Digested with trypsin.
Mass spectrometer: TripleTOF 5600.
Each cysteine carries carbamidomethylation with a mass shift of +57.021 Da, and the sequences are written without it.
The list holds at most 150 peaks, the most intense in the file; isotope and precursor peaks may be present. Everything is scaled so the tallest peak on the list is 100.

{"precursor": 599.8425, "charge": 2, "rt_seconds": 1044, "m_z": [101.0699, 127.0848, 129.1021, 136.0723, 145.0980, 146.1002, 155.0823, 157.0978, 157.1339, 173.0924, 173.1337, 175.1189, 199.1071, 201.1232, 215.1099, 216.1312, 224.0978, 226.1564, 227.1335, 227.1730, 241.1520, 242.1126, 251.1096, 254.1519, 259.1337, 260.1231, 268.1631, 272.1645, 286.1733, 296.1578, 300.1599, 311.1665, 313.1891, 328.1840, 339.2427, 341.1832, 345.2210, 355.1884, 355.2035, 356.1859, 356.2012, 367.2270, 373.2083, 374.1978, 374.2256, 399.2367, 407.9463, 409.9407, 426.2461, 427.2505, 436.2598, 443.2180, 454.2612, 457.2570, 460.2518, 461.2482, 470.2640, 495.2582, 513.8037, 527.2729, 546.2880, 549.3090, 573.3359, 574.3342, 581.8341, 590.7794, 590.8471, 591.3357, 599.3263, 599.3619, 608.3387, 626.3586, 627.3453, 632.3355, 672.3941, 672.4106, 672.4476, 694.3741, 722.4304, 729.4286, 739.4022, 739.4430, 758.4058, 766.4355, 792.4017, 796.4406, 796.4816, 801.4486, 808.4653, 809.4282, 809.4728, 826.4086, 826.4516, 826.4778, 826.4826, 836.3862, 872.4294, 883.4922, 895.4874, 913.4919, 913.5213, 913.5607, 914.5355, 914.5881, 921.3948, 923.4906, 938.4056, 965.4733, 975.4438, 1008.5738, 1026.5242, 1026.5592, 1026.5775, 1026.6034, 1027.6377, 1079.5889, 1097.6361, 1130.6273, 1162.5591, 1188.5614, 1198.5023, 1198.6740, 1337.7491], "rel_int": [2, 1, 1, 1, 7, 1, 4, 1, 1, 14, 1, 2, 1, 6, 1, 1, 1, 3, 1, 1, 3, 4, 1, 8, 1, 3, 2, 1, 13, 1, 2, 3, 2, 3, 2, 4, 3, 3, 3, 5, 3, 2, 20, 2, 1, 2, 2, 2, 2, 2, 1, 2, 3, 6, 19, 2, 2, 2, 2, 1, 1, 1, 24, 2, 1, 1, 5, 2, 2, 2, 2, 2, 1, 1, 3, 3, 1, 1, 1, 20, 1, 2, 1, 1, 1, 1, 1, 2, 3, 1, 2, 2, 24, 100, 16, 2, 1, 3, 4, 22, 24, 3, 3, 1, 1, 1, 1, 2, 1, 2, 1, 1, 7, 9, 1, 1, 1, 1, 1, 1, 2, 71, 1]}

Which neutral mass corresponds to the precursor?
The calculation (m/z − 1.00728) × 2 returns 1197.670 Da.

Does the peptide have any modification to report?
None to report.

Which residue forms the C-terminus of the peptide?
R, arginine.

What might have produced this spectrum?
{"TALSPGVLSPTR": "99%"}

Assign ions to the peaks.
internal-GV-CO at 129.1021 | a2 at 145.0980 | a2 isotope at 146.1002 | b2-H2O at 155.0823 | internal-GV at 157.0978 | b2 at 173.0924 | y1 at 175.1189 | internal-PT at 199.1071 | internal-LS at 201.1232 | internal-SPG at 242.1126 | internal-PGV at 254.1519 | y2-NH3 at 259.1337 | b3-H2O at 268.1631 | internal-ALS at 272.1645 | b3 at 286.1733 | y6-NH3++ at 328.1840 | internal-SPGV at 341.1832 | b4-H2O at 355.2035 | y3-NH3 at 356.1859 | y7-H2O++ at 356.2012 | b4 at 373.2083 | y4-NH3 at 443.2180 | internal-PGVLS at 454.2612 | y9++ at 457.2570 | y4 at 460.2518 | y4 isotope at 461.2482 | b5 at 470.2640 | y10++ at 513.8037 | b6 at 527.2729 | y11++ at 549.3090 | y5 at 573.3359 | y5 isotope at 574.3342 | p-H2O++ at 590.8471 | p-NH3++ at 591.3357 | b7-H2O at 608.3387 | b7 at 626.3586 | y6 at 672.4106 | y7 at 729.4286 | b8 at 739.4430 | b9-H2O at 808.4653 | y8-NH3 at 809.4282 | b9-H2O isotope at 809.4728 | b9 at 826.4778 | y8 at 826.4826 | y9-H2O at 895.4874 | y9 at 913.5213 | y9 isotope at 914.5355 | b10 at 923.4906 | y10-H2O at 1008.5738 | y10 at 1026.6034 | y11-H2O at 1079.5889 | y11 at 1097.6361 | p at 1198.6740